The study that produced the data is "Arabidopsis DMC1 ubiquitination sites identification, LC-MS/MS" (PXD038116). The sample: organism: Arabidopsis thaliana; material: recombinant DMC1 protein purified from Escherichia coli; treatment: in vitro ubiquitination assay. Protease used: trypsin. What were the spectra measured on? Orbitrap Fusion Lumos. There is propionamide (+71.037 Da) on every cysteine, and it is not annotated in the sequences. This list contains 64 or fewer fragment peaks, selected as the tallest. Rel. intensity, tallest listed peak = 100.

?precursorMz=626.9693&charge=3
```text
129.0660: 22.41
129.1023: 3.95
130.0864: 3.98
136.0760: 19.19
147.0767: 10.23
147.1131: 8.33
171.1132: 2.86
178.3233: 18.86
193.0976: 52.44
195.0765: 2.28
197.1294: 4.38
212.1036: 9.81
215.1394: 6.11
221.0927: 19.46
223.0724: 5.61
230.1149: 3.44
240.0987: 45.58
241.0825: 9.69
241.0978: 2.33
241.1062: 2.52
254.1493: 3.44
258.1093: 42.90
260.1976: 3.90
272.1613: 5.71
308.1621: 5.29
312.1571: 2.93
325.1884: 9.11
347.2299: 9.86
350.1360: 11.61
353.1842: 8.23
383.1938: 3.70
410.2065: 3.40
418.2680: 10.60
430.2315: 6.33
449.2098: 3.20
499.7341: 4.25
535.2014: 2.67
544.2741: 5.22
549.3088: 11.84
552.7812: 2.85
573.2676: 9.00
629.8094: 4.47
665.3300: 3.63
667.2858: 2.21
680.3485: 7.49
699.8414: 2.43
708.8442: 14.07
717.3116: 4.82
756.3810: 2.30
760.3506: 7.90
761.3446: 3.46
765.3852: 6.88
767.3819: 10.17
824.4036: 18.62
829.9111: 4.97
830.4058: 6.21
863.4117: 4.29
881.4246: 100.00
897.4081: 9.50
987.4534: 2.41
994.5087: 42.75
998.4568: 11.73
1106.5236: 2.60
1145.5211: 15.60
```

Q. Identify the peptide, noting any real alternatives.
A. GYEISAIFTHTDNPGEK - near certain

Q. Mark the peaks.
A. 129.10 -> y1-H2O; 130.09 -> y1-NH3; 136.08 -> imm. Y; 147.11 -> y1; 193.10 -> a2; 212.10 -> NP internal; 221.09 -> b2; 254.15 -> ISA-H2O internal; 272.16 -> ISA internal; 350.14 -> b3; 430.23 -> y4; 449.21 -> y8^2; 499.73 -> y9^2; 544.27 -> y5; 573.27 -> y10^2; 629.81 -> y11^2; 665.33 -> y12^2; 699.84 -> y13-H2O^2; 708.84 -> y13^2; 756.38 -> y14-H2O^2; 760.35 -> y7; 765.39 -> y14^2; 829.91 -> y15^2; 830.41 -> y15^2 M+1; 897.41 -> y8; 998.46 -> y9; 1145.52 -> y10

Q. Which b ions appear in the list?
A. b2 and b3.

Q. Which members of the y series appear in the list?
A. y1, y4, y5, y7, y8, y9, y10, y11, y12, y13, y14 and y15.

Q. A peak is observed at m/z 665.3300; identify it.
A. The peak at m/z 665.3300 belongs to y12^2, i.e. the last 12 residues (AIFTHTDNPGEK), charge 2+.

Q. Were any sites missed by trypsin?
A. There are none.